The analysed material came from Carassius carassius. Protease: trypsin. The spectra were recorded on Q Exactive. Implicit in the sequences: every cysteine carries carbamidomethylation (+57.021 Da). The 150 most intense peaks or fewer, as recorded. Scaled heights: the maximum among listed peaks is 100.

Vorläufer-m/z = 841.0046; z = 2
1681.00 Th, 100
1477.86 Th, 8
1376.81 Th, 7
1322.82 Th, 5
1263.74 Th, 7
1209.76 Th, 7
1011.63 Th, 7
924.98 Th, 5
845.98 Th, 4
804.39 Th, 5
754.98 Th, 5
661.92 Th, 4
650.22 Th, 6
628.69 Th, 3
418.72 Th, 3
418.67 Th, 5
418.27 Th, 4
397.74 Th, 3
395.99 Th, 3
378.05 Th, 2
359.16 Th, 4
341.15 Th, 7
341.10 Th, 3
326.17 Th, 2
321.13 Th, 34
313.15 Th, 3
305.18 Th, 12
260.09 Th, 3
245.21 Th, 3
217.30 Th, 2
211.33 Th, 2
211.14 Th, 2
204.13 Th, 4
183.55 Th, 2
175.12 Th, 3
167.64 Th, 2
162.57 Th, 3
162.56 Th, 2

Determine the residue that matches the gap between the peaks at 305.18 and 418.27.
Gap: 113.09 | Match: leucine or isoleucine (L/I) | Residue mass: 113.08

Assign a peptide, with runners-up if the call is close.
GDSVIVVLRNPLITGK [99%]

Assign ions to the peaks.
204.13 -> y2+ | 305.18 -> y3+ | 418.27 -> y4+ | 1011.63 -> y9+ | 1209.76 -> y11+ | 661.92 -> y12++ | 754.98 -> y14++ | 260.09 -> b3+ | 359.16 -> b4+ | 1263.74 -> b12+ | 1376.81 -> b13+ | 1477.86 -> b14+ | 341.15 -> b4-H2O+ | 1681.00 -> parent+

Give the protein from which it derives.
Small nuclear ribonucleoprotein Sm D2 (LOC113061847, A0A6P6LTI8, Carassius auratus), residues 103 to 118.

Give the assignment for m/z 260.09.
The ion observed at m/z 260.09 is b3+. It represents the first 3 residues (GDS), charge 1+.

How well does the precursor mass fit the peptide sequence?
The expected m/z is 841.0040, making the error +0.7 ppm.